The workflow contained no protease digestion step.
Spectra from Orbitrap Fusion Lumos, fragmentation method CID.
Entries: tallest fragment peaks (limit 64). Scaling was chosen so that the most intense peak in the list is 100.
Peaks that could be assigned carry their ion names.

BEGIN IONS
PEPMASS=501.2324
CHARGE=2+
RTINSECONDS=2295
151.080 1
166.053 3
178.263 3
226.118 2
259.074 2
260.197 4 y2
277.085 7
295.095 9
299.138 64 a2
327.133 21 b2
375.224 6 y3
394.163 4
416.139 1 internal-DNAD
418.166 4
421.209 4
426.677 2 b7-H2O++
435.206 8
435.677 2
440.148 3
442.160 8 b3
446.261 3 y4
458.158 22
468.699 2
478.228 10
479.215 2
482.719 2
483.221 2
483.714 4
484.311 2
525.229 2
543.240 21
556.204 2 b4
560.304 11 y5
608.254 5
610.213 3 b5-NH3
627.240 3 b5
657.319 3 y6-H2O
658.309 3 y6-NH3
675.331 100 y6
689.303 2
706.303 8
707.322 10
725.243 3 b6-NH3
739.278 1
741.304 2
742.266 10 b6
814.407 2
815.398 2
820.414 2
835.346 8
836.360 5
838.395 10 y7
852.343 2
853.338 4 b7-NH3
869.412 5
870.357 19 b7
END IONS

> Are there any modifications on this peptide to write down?
No modification to report.

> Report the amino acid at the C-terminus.
L/I (leucine or isoleucine).

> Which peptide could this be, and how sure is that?
YYDNADKL
Certainty: 99%
Other possibilities: -

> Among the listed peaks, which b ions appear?
b2, b3, b4, b5, b6 and b7.